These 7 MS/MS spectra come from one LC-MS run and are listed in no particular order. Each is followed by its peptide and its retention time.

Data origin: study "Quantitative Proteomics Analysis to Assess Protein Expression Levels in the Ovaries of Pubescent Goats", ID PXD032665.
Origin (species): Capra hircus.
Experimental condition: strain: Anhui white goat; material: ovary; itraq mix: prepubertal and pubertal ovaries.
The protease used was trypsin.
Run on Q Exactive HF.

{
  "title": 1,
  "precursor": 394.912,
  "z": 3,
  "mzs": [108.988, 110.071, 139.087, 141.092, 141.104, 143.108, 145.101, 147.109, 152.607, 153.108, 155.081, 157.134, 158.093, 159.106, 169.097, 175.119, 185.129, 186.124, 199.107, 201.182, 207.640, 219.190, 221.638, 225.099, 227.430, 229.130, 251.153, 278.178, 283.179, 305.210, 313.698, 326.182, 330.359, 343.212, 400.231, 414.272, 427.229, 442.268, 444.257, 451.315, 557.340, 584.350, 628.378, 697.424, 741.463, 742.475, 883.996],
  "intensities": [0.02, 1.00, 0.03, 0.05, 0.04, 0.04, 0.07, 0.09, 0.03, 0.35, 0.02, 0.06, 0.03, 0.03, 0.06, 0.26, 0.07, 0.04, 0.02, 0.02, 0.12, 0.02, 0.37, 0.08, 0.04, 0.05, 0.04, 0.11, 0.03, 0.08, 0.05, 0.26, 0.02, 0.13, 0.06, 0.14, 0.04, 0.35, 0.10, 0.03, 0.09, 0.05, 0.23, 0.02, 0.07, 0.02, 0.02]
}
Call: [iTRAQ8plex]-HLAITPAR (firm)
Ions assigned: 110.07 imm H, 221.64 b1²⁺, 442.27 b1, 175.12 y1, 326.18 y3-NH3, 628.38 y6, 414.27 a1, 343.21 y3, 278.18 b2²⁺, 444.26 y4, 557.34 y5, 305.21 whole tag, 185.13 int LA, 741.46 y7, 157.13 int LA-CO, 169.10 int PA, 313.70 b3²⁺, 229.13 y2-NH3, 141.10 int PA-CO, 427.23 y4-NH3, 158.09 y1-NH3, 199.11 int TP
RT (min): 26.8

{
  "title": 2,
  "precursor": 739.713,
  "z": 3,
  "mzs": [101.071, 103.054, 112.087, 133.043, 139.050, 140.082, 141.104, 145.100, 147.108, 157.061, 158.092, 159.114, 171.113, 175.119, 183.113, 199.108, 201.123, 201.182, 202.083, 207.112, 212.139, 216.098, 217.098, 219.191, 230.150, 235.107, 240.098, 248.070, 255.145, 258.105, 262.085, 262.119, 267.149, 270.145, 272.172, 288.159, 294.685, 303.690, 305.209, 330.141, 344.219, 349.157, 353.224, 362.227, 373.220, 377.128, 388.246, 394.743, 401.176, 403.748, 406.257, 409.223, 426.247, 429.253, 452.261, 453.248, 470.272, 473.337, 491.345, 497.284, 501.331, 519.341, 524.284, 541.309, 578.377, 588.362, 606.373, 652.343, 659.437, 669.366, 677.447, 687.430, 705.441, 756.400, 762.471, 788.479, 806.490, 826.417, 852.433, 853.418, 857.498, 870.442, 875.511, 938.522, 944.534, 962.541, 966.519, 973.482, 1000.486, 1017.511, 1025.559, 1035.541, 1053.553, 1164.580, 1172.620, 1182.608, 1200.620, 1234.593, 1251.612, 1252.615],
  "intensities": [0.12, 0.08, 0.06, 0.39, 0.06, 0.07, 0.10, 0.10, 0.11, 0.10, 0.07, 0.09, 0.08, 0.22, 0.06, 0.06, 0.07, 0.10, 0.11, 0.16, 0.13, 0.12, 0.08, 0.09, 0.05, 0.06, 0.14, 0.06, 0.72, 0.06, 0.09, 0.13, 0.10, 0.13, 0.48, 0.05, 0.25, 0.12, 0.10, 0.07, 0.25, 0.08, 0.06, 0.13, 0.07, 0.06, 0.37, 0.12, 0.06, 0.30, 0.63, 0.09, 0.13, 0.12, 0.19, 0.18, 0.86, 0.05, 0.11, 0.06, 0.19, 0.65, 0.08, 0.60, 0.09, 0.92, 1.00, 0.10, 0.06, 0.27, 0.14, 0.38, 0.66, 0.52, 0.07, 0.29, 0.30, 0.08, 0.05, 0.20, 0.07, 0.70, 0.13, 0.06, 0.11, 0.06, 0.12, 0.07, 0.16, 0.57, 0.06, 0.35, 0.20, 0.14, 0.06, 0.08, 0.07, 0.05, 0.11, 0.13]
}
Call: [iTRAQ8plex]-TISVTC[Carbamidomethyl]SFFNSQAPTPR (firm)
Ions assigned: 606.37 b3, 588.36 b3-H2O, 470.27 y4, 255.15 y2-NH3, 870.44 y8, 705.44 b4, 519.34 b2, 406.26 b1, 541.31 y5, 1017.51 y9, 756.40 y7, 272.17 y2, 133.04 imm C(cam), 687.43 b4-H2O, 1035.54 b7-H2O, 806.49 b5, 788.48 b5-H2O, 669.37 y6, 175.12 y1, 1053.55 b7, 853.42 y8-NH3, 501.33 b2-H2O, 452.26 y4-H2O, 453.25 y4-NH3, 1000.49 y9-NH3, 207.11 int SF-CO, 1164.58 y10, 677.45 a4, 262.12 int FN, 270.15 int APT, 1252.62 y11 isotope, 966.52 b6, 101.07 imm Q, 216.10 int SQ, 491.35 a2, 202.08 int NS, 1251.61 y11, 652.34 y6-NH3, 578.38 a3, 262.09 int TC[Carbamidomethyl], 217.10 int SF-H2O, 1182.61 b8-H2O, 524.28 y5-NH3, 171.11 int PT-CO, 373.22 y3, 330.14 int NSQ, 158.09 y1-NH3, 1200.62 b8, 201.12 int IS, 248.07 int C[Carbamidomethyl]S, 938.52 a6, 183.11 int IS-H2O, 401.18 int NSQA, 112.09 imm R-NH3, 199.11 int PT, 1025.56 a7, 235.11 int SF, 1172.62 a8, 852.43 y8-H2O, 1234.59 y11-NH3
RT (min): 47.9

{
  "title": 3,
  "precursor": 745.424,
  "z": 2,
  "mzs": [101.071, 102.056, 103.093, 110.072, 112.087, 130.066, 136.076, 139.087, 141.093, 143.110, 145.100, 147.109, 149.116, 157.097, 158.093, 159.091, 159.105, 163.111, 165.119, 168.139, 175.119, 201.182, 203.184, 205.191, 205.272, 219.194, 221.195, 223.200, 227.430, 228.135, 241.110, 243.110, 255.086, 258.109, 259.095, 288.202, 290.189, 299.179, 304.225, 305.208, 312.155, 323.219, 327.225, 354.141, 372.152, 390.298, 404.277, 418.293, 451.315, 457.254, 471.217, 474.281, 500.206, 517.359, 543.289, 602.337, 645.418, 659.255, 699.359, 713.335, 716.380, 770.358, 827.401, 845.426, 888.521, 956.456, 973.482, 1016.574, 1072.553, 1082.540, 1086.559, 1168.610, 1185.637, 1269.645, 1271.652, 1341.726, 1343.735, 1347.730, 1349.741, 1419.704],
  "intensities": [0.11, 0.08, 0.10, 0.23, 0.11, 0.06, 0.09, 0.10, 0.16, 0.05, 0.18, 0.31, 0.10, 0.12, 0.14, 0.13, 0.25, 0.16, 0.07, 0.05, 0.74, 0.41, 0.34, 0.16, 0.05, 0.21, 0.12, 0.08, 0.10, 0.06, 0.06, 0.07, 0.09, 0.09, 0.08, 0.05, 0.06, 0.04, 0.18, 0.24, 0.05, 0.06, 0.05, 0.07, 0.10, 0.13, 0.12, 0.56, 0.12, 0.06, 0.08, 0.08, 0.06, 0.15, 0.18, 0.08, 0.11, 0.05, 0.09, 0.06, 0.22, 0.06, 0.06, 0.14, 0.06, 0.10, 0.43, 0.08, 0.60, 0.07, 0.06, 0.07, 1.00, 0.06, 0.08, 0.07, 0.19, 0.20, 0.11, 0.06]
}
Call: [iTRAQ8plex]-LVQENQWLR (firm)
Ions assigned: 1185.64 b7-NH3, 175.12 y1, 1072.55 y8, 418.29 b1, 973.48 y7, 716.38 y5, 517.36 b2, 158.09 y1-NH3, 845.43 y6, 390.30 a1, 159.09 imm W, 101.07 imm Q, 645.42 b3, 112.09 imm R-NH3, 372.15 int QEN, 956.46 y7-NH3, 699.36 y5-NH3, 258.11 int QE, 602.34 y4, 1016.57 b6, 102.06 imm E, 474.28 y3, 471.22 int VQEN, 243.11 int NQ, 354.14 int QEN-H2O, 228.14 int VQ, 457.25 y3-NH3, 888.52 b5, 500.21 int QENQ, 827.40 y6-H2O, 288.20 y2
RT (min): 43.7

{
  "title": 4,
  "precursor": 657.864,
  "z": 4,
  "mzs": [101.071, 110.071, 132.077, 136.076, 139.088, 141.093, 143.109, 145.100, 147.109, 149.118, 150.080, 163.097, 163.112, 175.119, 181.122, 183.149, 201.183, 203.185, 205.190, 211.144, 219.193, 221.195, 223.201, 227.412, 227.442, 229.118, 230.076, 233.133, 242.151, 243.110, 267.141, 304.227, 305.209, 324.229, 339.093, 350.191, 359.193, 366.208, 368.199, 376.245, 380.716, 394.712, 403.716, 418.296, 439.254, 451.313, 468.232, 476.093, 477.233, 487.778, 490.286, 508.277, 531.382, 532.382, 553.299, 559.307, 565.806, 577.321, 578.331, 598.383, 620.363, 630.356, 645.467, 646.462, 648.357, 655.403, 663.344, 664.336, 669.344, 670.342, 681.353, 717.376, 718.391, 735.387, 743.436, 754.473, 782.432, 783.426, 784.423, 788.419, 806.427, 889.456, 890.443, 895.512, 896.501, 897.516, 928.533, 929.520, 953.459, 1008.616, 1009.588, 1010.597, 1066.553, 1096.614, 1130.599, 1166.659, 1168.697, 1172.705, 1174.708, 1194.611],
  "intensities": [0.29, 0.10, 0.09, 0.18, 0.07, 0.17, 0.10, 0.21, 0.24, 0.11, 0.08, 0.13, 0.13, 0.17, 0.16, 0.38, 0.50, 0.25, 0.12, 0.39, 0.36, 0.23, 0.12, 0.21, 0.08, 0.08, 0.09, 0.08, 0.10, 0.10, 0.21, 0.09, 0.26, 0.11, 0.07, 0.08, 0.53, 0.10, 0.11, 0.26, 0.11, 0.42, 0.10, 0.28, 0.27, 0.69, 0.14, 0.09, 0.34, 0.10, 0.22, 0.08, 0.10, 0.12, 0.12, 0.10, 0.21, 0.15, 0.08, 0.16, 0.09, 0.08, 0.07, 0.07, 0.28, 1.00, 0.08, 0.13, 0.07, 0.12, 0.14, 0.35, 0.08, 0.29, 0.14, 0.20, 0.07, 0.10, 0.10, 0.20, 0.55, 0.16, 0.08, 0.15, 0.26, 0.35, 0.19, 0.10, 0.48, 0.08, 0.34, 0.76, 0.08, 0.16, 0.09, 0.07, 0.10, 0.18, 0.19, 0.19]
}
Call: [iTRAQ8plex]-AGGSASAM[Oxidation]LQPLLDNQVGFK[iTRAQ8plex] (firm)
Ions assigned: 655.40 y3, 451.31 y1, 806.43 b7, 953.46 b8, 717.38 b6-H2O, 101.07 imm Q, 735.39 b6, 648.36 b5, 439.25 int PLLD, 305.21 whole tag, 376.25 b1, 490.29 b3, 788.42 b7-H2O, 754.47 y4, 1194.61 b10, 889.46 b8-CH4SO, 598.38 y2, 577.32 b4, 681.35 int PLLDNQ, 324.23 int PLL, 559.31 b4-H2O, 1130.60 b10-CH4SO, 620.36 a5, 1066.55 b9, 630.36 b5-H2O
RT (min): 48.4

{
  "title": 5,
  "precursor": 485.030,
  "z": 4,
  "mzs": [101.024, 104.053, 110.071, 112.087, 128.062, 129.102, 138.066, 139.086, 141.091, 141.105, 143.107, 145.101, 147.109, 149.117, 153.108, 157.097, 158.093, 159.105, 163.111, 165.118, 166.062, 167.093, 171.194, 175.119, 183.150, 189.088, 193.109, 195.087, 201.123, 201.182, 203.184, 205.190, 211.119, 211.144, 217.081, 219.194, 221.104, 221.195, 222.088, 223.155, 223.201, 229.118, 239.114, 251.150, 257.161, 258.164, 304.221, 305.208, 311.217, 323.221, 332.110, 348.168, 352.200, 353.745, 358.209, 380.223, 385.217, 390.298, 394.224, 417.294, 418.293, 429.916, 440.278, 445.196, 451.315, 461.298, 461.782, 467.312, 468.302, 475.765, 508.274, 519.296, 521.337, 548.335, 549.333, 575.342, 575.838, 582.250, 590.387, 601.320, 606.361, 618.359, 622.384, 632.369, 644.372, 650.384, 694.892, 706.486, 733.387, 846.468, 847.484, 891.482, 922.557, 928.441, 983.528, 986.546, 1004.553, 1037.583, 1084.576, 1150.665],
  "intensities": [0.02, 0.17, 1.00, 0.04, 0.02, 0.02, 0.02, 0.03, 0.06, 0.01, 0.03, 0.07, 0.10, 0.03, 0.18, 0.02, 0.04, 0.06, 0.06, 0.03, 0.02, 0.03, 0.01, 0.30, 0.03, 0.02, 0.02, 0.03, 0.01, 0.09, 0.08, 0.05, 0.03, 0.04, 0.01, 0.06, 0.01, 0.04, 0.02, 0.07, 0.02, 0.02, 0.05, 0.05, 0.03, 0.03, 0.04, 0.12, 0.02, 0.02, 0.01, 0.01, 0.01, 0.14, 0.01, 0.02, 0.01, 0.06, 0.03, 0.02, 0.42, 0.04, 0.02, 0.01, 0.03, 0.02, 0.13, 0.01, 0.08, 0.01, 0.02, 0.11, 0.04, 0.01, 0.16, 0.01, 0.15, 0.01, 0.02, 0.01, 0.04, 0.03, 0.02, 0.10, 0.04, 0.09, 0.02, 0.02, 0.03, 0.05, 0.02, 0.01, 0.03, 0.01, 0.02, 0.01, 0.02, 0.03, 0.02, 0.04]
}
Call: [iTRAQ8plex]-LMTHLDTDVK[iTRAQ8plex]R (firm)
Ions assigned: 110.07 imm H, 418.29 b1, 175.12 y1, 104.05 imm M, 549.33 b2, 575.84 y7²⁺, 353.75 y3²⁺, 461.78 y5²⁺, 305.21 whole tag, 519.30 y6²⁺, 632.37 b3-H2O, 650.38 b3, 223.16 int HL-CO, 390.30 a1, 239.11 int TH, 251.15 int HL, 158.09 y1-NH3, 644.37 y8²⁺, 112.09 imm R-NH3, 521.34 a2, 429.92 y8³⁺, 1150.67 y7, 1037.58 y6, 394.22 b4²⁺, 211.12 int TH-CO, 922.56 y5, 706.49 y3, 622.38 a3, 229.12 int LD, 189.09 int DT-CO, 508.27 b6²⁺, 590.39 y2-NH3, 694.89 y9²⁺, 332.11 int DTD, 217.08 int DT, 221.10 int TH-H2O, 385.22 b4-H2O²⁺, 201.12 int LD-CO
RT (min): 34.9

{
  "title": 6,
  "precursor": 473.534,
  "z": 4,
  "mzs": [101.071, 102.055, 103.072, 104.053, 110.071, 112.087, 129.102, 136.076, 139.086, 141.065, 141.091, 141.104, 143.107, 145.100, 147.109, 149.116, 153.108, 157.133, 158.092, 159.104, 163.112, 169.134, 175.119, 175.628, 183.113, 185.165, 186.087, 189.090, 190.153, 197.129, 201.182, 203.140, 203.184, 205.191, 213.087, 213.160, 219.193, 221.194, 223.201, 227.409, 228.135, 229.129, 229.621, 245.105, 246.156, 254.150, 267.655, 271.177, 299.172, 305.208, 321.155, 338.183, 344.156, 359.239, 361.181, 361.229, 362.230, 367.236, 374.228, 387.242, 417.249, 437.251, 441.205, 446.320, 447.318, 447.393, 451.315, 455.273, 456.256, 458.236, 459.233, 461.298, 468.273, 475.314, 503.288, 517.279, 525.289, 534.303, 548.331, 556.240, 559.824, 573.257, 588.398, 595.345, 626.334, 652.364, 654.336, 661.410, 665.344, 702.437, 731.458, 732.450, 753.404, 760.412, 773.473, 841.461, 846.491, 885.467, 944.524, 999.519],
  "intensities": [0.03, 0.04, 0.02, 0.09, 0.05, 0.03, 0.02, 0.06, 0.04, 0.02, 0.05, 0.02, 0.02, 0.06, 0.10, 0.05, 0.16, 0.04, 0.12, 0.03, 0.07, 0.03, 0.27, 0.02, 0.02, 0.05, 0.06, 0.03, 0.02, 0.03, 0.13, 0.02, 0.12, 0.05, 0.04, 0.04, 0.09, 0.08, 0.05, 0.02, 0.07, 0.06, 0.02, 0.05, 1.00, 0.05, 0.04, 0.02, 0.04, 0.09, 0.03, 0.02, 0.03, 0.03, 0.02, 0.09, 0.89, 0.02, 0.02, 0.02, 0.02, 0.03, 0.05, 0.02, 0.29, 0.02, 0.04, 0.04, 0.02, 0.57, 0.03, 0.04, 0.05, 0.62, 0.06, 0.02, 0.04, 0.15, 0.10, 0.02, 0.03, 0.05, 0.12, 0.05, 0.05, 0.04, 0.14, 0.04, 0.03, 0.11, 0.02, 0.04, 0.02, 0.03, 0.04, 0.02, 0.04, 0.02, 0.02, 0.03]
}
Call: [iTRAQ8plex]-GIINAIK[iTRAQ8plex]DPDAR (firm)
Ions assigned: 246.16 y2, 362.23 b1, 475.31 b2, 458.24 y4, 447.32 a2, 175.12 y1, 158.09 y1-NH3, 588.40 b3, 702.44 b4, 548.33 int K[iTRAQ8plex]D, 305.21 whole tag, 228.14 int IN, 229.13 y2-NH3, 186.09 int NA, 503.29 y6²⁺, 573.26 y5, 441.21 y4-NH3, 595.35 y8²⁺, 299.17 int INA, 213.09 int DP, 661.41 int IK[iTRAQ8plex]D, 773.47 b5, 732.45 int AIK[iTRAQ8plex]D, 652.36 y9²⁺, 112.09 imm R-NH3, 559.82 y7²⁺, 760.41 int K[iTRAQ8plex]DPD, 344.16 y3-NH3, 229.62 y4²⁺, 361.18 y3, 556.24 y5-NH3
RT (min): 39.7

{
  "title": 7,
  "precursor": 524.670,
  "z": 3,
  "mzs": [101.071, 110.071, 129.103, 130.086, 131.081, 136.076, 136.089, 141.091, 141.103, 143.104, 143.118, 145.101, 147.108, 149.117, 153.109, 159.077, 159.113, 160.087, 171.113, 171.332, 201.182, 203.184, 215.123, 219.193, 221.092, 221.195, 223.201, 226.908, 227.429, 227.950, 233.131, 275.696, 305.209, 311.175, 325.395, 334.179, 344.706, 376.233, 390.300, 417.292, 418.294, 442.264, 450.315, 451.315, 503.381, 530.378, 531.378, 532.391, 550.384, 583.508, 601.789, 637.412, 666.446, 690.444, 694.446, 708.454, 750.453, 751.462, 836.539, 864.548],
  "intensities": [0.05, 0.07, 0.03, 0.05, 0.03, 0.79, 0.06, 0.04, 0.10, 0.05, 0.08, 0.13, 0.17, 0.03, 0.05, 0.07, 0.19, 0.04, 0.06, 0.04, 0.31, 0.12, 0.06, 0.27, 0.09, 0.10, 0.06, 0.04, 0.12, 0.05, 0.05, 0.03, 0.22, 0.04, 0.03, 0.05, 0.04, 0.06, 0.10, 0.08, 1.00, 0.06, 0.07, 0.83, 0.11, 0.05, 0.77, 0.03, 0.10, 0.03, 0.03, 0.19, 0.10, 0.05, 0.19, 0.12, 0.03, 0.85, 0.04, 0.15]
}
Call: [iTRAQ8plex]-LLYGLASVK[iTRAQ8plex] (firm)
Ions assigned: 418.29 b1, 751.46 b4, 451.32 y1, 136.08 imm Y, 531.38 b2, 305.21 whole tag, 637.41 y3, 694.45 b3, 864.55 b5, 708.45 y4, 503.38 a2, 390.30 a1, 666.45 a3, 550.38 y2, 221.09 int YG, 143.12 int GL-CO, 159.08 int AS, 171.11 int GL, 690.44 y4-H2O, 131.08 int AS-CO, 275.70 y2²⁺
RT (min): 53.6